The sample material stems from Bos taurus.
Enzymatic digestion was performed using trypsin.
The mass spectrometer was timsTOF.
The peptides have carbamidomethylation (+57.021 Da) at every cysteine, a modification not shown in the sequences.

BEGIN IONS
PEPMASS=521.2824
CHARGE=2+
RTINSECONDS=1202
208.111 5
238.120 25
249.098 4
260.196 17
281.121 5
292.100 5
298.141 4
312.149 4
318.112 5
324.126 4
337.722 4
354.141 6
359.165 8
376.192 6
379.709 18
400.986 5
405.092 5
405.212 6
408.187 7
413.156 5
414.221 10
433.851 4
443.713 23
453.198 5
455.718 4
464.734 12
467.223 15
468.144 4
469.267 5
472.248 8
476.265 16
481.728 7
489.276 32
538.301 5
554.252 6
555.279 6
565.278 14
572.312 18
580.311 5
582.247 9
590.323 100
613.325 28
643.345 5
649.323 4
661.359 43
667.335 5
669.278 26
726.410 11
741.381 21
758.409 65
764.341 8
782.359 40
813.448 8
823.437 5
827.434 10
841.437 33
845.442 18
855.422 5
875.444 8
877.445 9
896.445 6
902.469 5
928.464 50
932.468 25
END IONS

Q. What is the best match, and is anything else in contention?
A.
1. LSDLHTDLK (prob. 99%)

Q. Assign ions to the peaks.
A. y2 (260.196) | y4 (476.265) | y5 (613.325) | y6 (726.410) | y7 (841.437) | y8 (928.464) | y8++ (464.734) | b6 (667.335) | b7 (782.359) | y7-H2O (823.437) | b3-H2O (298.141) | b6-H2O (649.323) | b7-H2O (764.341) | b8-H2O (877.445) | DLHT internal (467.223)

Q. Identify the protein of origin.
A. LDL receptor related protein associated protein 1 (LRPAP1, A0A3Q1MD85), residues 80 to 88.

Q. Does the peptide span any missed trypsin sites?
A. Missed cleavages: none.

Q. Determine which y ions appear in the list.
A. y2, y4, y5, y6, y7 and y8.